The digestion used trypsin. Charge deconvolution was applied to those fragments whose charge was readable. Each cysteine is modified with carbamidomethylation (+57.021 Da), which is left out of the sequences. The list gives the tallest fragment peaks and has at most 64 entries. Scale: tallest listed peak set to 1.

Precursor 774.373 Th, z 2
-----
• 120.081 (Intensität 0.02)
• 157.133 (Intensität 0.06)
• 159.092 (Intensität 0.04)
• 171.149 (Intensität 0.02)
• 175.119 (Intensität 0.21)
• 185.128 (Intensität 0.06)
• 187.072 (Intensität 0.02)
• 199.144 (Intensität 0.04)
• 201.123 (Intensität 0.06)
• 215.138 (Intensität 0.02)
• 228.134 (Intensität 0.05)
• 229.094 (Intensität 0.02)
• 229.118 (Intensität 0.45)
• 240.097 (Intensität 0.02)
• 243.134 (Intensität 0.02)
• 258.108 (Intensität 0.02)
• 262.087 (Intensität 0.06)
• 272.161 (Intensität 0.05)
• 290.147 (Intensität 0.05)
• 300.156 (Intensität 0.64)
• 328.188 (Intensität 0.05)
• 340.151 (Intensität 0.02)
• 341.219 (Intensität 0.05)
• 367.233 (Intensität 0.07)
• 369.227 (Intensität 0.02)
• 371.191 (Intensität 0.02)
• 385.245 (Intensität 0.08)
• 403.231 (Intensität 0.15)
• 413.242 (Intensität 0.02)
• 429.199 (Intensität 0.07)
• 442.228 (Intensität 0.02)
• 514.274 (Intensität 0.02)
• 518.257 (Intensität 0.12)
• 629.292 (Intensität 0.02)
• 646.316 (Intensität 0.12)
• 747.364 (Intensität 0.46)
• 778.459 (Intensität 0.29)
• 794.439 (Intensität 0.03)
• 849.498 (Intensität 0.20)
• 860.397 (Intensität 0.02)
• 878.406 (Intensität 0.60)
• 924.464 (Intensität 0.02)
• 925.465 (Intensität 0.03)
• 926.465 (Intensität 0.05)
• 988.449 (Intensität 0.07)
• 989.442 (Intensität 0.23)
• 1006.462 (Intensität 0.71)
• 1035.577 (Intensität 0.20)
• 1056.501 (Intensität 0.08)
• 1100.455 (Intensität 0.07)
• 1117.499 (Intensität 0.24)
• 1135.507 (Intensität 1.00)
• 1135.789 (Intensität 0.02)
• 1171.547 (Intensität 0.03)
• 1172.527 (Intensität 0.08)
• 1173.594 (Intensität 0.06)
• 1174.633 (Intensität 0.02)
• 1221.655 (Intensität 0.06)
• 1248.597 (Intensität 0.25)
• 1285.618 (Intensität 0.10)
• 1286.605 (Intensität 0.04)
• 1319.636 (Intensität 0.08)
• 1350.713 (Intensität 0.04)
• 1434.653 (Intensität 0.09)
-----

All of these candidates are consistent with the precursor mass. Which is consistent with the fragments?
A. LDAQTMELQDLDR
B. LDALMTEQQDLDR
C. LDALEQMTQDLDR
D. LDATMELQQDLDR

C; LDALEQMTQDLDR.

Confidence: firm
Identified fragments: 175.12 = y1, 290.15 = y2, 403.23 = y3, 518.26 = y4, 646.32 = y5, 747.36 = y6, 878.41 = y7, 1006.46 = y8, 1135.51 = y9, 1248.60 = y10, 1319.64 = y11, 1434.65 = y12, 229.12 = b2, 300.16 = b3, 413.24 = b4, 629.29 = y5-NH3, 860.40 = y7-H2O, 988.45 = y8-H2O, 989.44 = y8-NH3, 1117.50 = y9-H2O, 201.12 = a2, 272.16 = a3, 385.25 = a4, 157.13 = int. AL-CO, 185.13 = int. AL, 187.07 = int. DA, 215.14 = int. LE-CO, 240.10 = int. EQ-H2O, 243.13 = int. LE, 258.11 = int. EQ, 371.19 = int. LEQ, 429.20 = int. DALE, 442.23 = int. ALEQ